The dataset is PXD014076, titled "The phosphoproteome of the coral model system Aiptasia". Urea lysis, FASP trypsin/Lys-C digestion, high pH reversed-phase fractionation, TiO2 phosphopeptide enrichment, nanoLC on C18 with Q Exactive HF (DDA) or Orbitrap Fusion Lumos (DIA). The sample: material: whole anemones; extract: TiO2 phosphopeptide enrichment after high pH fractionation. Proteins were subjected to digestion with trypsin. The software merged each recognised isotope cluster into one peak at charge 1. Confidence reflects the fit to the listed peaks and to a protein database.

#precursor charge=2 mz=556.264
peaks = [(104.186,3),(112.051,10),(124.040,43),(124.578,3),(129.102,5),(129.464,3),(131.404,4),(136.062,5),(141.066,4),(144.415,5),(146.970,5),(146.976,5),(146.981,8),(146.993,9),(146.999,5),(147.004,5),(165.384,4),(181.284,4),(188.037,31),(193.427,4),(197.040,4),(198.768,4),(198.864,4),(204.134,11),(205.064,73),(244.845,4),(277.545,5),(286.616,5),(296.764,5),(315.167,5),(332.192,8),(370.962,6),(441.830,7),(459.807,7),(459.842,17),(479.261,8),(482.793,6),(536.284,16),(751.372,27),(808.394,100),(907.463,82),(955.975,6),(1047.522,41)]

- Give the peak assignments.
  129.102: y1-H2O
141.066: b2-CH4SO
204.134: y2
205.064: b2
315.167: y3-NH3
332.192: y3
479.261: y4
536.284: y5
751.372: y7
808.394: y8
907.463: y9

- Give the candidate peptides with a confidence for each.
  {"GM(ox)VGSQGFQGK": 0.99}

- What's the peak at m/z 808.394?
  m/z 808.394: y8, the last 8 residues (GSQGFQGK), charge 1+.